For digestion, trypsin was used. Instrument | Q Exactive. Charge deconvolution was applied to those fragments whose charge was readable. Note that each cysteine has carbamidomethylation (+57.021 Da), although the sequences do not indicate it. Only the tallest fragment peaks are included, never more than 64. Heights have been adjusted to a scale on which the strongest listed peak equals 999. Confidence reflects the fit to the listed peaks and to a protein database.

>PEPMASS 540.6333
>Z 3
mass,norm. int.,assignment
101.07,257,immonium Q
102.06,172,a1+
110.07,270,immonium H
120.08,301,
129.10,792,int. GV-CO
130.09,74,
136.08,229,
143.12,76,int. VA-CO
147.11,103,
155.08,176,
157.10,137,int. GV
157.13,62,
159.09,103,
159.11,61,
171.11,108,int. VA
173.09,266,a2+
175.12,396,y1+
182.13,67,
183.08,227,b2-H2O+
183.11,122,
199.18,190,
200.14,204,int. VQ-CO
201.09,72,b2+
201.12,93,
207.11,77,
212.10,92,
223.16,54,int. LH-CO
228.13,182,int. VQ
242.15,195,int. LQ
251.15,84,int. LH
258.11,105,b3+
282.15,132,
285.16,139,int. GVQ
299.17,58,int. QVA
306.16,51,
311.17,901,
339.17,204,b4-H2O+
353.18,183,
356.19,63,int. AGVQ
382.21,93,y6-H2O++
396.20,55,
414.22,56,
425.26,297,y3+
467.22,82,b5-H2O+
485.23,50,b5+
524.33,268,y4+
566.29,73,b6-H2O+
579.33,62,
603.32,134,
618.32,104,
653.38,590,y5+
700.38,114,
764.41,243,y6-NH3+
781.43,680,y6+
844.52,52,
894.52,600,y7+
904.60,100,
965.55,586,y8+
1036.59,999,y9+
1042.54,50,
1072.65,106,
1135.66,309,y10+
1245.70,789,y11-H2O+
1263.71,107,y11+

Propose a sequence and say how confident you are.
1. EAGVQVAALQEVLHR | 99%

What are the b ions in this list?
b2, b3 and b5.

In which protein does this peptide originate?
Dynein heavy chain, putative (Tb11.02.0760, Q386I6), residues 3148 to 3162.